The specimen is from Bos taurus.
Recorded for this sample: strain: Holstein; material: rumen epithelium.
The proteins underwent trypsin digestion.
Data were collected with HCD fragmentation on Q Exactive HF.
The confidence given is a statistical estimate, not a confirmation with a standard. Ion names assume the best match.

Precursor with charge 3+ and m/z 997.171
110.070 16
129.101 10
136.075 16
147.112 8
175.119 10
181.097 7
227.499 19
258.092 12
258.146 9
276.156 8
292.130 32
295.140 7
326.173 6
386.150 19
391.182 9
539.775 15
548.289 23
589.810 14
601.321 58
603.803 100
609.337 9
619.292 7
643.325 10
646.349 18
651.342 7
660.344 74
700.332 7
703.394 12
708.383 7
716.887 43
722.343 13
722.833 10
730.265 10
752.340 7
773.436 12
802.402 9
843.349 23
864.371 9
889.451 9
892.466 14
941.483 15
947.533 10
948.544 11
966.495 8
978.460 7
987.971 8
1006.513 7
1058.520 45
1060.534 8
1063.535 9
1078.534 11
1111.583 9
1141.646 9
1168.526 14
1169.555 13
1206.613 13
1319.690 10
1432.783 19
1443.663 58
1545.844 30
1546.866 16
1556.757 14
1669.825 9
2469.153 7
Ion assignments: 147.112 (y1), 276.156 (y2), 391.182 (y3), 601.321 (y5), 1058.520 (y9), 1443.663 (y12), 722.343 (y12++), 1556.757 (y13), 1669.825 (y14), 292.130 (b2), 643.325 (b5), 700.332 (b6), 941.483 (b8), 1078.534 (b9), 539.775 (b9++), 1206.613 (b10), 603.803 (b10++), 1319.690 (b11), 660.344 (b11++), 1432.783 (b12), 716.887 (b12++), 1545.844 (b13), 773.436 (b13++), 129.101 (y1-H2O), 258.146 (y2-H2O), 1169.555 (y10-NH3), 1060.534 (b9-H2O), 651.342 (b11-H2O++), 708.383 (b12-NH3++), 258.092 (int PC(cam)), 326.173 (int PLD), 386.150 (int PC(cam)Q), 730.265 (int PC(cam)QPSC(cam)), 110.070 (immonium H), 136.075 (immonium Y)
Interpretation: YQIHTGLQHQIILPC(cam)QPSC(cam)IPLDEK via the M+1 peak
How sure: fairly confident
Molecular formula: C132H210N36O39S2
Calculated monoisotopic mass: 2987.4997 Da
Matched intensity: 70%
Bond coverage: 14 of 24
Protein match: ARSB protein (ARSB, A6QLZ3)
Location: 103-127